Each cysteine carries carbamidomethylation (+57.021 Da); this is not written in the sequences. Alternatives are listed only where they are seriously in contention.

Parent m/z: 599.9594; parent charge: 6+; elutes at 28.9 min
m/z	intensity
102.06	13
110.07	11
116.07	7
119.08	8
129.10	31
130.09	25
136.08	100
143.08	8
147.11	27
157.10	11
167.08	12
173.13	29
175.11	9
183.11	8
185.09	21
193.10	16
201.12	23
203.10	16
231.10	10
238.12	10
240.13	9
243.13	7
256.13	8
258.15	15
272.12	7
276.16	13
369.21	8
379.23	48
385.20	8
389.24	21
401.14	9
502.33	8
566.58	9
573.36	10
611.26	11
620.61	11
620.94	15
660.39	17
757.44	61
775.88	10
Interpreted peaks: immonium Y 136.08; y7+ 757.44; y7++ 379.23; y1-H2O+ 129.10; a2+ 173.13; y1+ 147.11; y1-NH3+ 130.09; b2+ 201.12; y3+ 389.24; int. PS 185.09; y6+ 660.39; int. TT 203.10; y2-H2O+ 258.15; immonium E 102.06; y2+ 276.16; int. PS-H2O 167.08; immonium H 110.07; int. PS-CO 157.10; int. PSA-H2O 238.12; y5+ 573.36; int. TE 231.10; int. TT-CO 175.11; b4-H2O+ 385.20; int. IPSA 369.21; int. PSA 256.13; y4+ 502.33; b2-H2O+ 183.11; int. LE 243.13
Best hit: ISTTENGYTCQHWNAQKPHNHGYIPSALLEK
Reliability: fairly confident, 90%
Modified residues: only the fixed ones; Theoretical neutral mass: 3593.7110 Da; Mass error: +0.5 ppm; Matched intensity: 83%; Backbone bonds with an ion: 8 of 30; Taxon: Salmo salar; Observed mass: 3593.713 Da; Residues the ladder does not order: I1-S2, T3-I24

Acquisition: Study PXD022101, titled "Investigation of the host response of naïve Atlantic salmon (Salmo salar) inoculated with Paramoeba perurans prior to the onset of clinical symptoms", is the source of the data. The biological material was derived from Salmo salar. Enzyme used for proteolysis: trypsin. Spectra from Q Exactive, fragmentation method HCD.